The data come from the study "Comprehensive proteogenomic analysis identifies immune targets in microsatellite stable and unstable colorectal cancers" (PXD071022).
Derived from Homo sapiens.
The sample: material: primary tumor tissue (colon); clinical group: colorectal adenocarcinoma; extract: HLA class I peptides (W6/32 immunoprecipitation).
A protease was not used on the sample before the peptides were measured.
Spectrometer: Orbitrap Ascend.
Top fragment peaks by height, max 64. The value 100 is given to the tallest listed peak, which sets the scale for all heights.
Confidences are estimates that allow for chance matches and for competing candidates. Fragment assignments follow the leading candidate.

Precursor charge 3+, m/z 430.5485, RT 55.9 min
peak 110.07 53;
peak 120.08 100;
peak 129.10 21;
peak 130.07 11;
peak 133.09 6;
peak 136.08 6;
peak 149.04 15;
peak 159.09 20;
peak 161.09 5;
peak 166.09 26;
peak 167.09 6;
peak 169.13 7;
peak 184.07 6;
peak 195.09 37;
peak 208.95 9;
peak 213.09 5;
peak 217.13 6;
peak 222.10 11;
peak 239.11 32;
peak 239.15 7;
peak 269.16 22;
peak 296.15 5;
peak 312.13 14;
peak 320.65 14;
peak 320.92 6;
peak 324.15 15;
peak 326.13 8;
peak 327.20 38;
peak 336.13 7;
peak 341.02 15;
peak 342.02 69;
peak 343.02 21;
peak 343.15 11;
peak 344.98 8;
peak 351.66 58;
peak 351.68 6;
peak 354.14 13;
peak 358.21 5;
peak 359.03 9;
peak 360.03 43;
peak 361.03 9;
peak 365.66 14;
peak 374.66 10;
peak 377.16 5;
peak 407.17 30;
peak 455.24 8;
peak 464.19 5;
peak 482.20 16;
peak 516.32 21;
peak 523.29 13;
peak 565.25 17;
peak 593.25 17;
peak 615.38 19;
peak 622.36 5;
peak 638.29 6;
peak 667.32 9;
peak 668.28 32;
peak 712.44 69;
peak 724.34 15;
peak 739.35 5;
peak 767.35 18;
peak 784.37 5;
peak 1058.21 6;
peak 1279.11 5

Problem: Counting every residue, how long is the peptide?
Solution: Its length is 10 residues.

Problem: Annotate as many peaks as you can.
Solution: 166.09 -> y1; 523.29 -> y4; 622.36 -> y5; 239.11 -> b2; 354.14 -> b3; 482.20 -> b4; 668.28 -> b5; 767.35 -> b6; 336.13 -> b3-H2O; 464.19 -> b4-H2O; 326.13 -> b5-NH3^2+; 739.35 -> a6; 358.21 -> int(KQT); 110.07 -> immonium H; 120.08 -> immonium F; 159.09 -> immonium W

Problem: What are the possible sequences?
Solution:
* THDQWVKQTF - almost certain, 99%

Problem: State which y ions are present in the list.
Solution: y1, y4 and y5.